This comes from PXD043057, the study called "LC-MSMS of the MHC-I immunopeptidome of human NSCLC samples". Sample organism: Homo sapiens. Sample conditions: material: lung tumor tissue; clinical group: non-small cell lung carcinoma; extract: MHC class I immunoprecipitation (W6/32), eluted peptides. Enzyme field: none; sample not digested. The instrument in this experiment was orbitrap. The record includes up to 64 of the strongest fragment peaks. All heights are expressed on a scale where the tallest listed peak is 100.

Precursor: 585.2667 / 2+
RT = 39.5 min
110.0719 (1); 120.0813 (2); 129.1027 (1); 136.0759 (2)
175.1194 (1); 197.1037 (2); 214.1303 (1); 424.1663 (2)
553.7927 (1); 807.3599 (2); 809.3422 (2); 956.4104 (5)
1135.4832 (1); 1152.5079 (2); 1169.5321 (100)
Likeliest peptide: GRFGSGMNMGR
Confidence: probable, 90%
Modified residues: none; Theoretical neutral mass: 1168.5230 Da; Mass error: -3.5 ppm; Matched intensity: 91%
Fragment assignments: {"y1": 175.12, "y8": 809.34, "y9": 956.41, "b2": 214.13, "b8": 807.36, "b2-NH3": 197.10, "precursor": 1169.53, "imm. F": 120.08}